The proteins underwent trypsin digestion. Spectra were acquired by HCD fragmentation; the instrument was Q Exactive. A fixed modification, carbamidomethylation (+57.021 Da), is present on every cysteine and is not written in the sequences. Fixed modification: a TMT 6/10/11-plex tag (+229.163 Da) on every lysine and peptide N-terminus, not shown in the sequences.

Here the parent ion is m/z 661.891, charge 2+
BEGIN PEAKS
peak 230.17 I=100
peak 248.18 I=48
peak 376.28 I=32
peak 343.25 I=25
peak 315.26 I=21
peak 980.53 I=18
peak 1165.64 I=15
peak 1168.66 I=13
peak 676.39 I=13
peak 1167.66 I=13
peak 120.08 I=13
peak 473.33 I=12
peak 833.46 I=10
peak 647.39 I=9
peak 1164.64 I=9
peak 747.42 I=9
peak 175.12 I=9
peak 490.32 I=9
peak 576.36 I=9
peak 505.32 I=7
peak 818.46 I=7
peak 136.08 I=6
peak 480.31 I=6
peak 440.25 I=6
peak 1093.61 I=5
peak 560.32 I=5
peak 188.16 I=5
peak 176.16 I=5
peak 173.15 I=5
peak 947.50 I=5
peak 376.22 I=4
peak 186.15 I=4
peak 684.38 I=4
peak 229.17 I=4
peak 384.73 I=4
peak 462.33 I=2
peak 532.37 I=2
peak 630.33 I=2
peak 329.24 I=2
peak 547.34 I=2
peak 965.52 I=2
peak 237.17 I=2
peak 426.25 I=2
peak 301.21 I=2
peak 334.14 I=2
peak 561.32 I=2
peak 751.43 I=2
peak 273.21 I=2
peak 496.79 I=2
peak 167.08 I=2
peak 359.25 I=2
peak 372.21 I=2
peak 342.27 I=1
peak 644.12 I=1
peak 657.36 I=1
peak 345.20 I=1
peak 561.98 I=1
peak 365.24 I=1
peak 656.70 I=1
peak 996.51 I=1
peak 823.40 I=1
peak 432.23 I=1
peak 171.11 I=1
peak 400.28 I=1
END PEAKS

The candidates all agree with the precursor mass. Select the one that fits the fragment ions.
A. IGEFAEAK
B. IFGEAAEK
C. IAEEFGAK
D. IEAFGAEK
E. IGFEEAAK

(B)
The number of matched b and y ions is 9 for A, 13 for B, 4 for C, 9 for D and 8 for E.

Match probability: 99%
Fragment assignments: 376.28 y1, 505.32 y2, 576.36 y3, 647.39 y4, 833.46 y6, 980.53 y7, 343.25 b1, 490.32 b2, 547.34 b3, 676.39 b4, 747.42 b5, 818.46 b6, 947.50 b7, 359.25 y1-NH3, 315.26 a1, 462.33 a2, 334.14 FGE internal, 120.08 immonium F, 230.17 intact tag